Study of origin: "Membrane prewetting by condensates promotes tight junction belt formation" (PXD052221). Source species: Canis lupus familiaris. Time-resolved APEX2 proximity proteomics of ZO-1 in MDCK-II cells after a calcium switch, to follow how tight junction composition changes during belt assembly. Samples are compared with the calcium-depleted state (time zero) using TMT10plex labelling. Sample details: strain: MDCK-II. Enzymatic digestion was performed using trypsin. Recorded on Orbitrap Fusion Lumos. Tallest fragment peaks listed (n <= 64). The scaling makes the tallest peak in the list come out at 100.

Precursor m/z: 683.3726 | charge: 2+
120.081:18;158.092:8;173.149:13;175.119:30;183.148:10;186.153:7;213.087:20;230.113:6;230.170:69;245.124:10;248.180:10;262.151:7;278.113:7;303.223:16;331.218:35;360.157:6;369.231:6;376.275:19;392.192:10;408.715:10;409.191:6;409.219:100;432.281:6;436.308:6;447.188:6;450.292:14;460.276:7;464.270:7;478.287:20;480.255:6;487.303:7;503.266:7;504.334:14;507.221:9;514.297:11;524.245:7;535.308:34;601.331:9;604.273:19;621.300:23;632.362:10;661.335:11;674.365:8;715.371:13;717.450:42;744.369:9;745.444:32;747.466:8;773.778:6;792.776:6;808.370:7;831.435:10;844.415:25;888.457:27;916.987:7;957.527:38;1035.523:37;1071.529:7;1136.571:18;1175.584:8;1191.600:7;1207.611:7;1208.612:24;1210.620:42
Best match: (tmt)-TFGPIPDFSR [confident]
Modifications: a TMT 6/10/11-plex tag on the N-terminus; Chemical formula: C61[13C]4H97N14[15N]O17; Theoretical neutral mass: 1364.7291 Da; Precursor mass error: +1.1 ppm; Explained intensity: 64%; Bonds covered: 9 of 9; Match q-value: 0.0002; Measured neutral mass: 1364.731 Da; Residues whose order the peaks leave open: none
Fragment matches:
F immonium: 120.081
y1-NH3+: 158.092
y1+: 175.119
int PD: 213.087
cleaved tag: 230.170
y2-NH3+: 245.124
y2+: 262.151
a1+: 303.223
b1+: 331.218
int PDF: 360.157
y3-NH3+: 392.192
y3+: 409.219
int PDFS: 447.188
a2+: 450.292
b2-H2O+: 460.276
b2+: 478.287
y4-NH3+: 507.221
y4+: 524.245
b3+: 535.308
y5-NH3+: 604.273
y5+: 621.300
b4+: 632.362
precursor-H2O++: 674.365
a5+: 717.450
b5+: 745.444
y7+: 831.435
y8+: 888.457
b7+: 957.527
y9+: 1035.523